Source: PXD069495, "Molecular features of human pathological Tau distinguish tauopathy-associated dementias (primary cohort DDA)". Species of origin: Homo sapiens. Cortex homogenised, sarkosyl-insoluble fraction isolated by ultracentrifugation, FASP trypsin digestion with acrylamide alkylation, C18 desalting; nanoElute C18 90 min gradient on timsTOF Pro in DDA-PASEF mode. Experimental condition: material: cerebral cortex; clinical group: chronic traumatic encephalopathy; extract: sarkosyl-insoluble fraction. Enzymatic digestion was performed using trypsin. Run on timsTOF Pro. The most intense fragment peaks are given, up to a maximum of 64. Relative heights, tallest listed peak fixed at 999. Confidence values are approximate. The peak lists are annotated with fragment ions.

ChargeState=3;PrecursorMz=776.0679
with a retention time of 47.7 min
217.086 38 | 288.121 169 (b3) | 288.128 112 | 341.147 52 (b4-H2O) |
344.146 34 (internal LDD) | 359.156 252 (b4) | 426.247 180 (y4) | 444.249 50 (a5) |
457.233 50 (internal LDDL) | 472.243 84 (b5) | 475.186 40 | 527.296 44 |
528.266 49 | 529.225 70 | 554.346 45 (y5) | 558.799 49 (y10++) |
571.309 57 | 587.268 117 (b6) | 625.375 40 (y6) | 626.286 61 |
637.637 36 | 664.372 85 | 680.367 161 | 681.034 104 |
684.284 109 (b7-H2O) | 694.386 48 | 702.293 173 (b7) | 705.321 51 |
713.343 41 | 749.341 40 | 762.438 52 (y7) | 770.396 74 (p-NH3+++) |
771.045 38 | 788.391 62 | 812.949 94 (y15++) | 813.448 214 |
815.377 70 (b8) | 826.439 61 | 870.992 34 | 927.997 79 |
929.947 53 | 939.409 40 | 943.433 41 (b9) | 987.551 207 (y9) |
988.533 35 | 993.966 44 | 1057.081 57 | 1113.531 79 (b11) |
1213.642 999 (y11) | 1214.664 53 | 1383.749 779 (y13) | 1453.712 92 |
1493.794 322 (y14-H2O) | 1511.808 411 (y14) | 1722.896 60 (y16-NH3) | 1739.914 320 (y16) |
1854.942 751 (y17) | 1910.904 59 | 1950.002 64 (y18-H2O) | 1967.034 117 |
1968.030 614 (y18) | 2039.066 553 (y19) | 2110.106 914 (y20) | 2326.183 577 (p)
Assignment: SEAALDDLQGLPEPQHAKPGPR, very high, 99%
Molecular formula: C100H160N30O34
Mass error: +4.5 ppm
Share of listed intensity explained: 80%
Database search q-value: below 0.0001
Order not fixed by the main ion series: S1-E2, G10-L11, P14-Q15, P19-R22